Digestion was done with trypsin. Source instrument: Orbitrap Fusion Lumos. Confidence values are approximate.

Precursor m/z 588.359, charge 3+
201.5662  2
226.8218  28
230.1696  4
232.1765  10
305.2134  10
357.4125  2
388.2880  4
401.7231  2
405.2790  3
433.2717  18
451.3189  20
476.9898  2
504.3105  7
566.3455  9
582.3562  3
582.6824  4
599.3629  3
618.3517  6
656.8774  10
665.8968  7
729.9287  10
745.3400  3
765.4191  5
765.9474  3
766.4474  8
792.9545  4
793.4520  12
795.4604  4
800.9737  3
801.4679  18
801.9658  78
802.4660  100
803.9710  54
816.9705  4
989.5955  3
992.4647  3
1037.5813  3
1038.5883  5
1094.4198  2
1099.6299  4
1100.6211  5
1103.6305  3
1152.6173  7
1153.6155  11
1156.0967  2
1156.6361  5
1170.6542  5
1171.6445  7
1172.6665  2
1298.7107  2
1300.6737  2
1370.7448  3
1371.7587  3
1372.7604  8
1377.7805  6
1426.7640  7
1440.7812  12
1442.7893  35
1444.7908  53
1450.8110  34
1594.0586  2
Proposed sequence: [TMTpro]-QANFK[TMTpro]DK[TMTpro] [strong]
Modifications: a TMTpro tag on the N-terminus, a TMTpro tag on K5 and a TMTpro tag on K7
Formula: C61[13C]21H134N14[15N]6O21
Calculated mass: 1762.0559 Da
Intensity explained: 15%
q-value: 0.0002
Observed mass: 1762.055 Da
Order not fixed by the main ion series: none
Interpreted peaks:
intact tag: 305.21
a1: 405.28
b1: 433.27
y1: 451.32
b2: 504.31
y2: 566.35
p-H2O+++: 582.36
p-NH3+++: 582.68
b5++: 599.36
b3: 618.35
b6++: 656.88
y6++: 665.90
b4: 765.42